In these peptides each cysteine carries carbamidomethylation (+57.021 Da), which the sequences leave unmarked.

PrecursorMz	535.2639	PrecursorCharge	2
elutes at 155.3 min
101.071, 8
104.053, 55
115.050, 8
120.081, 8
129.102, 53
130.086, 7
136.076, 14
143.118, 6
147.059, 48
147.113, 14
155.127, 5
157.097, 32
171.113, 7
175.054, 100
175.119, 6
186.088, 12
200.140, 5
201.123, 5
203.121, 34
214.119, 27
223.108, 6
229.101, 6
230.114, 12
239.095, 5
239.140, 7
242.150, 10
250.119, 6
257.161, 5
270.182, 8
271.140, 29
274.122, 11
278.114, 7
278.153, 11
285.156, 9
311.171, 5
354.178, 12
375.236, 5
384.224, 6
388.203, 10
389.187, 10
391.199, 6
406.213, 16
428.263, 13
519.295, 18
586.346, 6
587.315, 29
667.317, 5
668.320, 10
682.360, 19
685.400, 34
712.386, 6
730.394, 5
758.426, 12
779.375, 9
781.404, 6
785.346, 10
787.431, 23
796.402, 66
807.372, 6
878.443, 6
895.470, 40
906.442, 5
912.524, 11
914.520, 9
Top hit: [Carbamyl]-MVNYIQMK
Certainty: high
Other possibilities: nothing close
Modified residues: carbamylation on the N-terminus
Calculated mass: 1068.5096 Da
Mass error: +3.4 ppm
Bonds covered: 7 of 7
Species: Homo sapiens
Annotated peaks: y1 = 147.113; y2 = 278.153; y3 = 406.213; y4 = 519.295; y5 = 682.360; y6 = 796.402; y7 = 895.470; b1 = 175.054; b2 = 274.122; y1-18 = 129.102; y1-17 = 130.086; y3-18 = 388.203; y3-17 = 389.187; y6-17 = 779.375; y7-17 = 878.443; a1 = 147.059; internal VN = 214.119; internal IQ = 242.150; internal NY-28 = 250.119; internal NY = 278.114; internal NYI = 391.199; Imm-Q = 101.071; Imm-M = 104.053; Imm-Y = 136.076

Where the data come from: The sample comes from Homo sapiens. The sample: material: cells; strain: 143B.TK- and its rho0 derivative (mixed); method: SILAC labelling, Q Exactive; silac mix: rho0 cells versus parental 143B.TK- cells. The proteins were cleaved with trypsin. Fragmentation = HCD.